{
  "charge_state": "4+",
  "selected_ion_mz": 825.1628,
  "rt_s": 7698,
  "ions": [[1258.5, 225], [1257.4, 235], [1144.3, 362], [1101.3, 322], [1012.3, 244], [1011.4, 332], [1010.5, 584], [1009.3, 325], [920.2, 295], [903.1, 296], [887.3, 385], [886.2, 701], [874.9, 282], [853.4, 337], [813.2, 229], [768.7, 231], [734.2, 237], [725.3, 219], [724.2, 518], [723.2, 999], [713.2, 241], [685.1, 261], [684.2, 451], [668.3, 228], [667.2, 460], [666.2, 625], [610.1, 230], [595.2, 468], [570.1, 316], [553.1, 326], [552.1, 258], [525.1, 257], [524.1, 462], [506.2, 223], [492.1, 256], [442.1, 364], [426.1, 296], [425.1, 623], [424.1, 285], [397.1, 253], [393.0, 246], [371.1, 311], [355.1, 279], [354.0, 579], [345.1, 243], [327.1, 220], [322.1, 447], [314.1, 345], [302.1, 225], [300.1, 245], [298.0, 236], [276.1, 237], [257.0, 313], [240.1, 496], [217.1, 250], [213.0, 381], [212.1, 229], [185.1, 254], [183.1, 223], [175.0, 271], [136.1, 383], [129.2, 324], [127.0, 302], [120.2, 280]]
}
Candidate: unassigned
Measured neutral mass: 3296.622 Da

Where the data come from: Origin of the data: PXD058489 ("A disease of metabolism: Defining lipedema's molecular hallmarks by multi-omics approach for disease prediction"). The sample derives from Homo sapiens. The sample: run type: fraction series; material: subcutaneous adipose tissue; fraction: gel slice 1. Digest: trypsin. The experiment used Orbitrap Fusion Lumos as its mass spectrometer. Fragment m/z values are accurate only to about 0.5.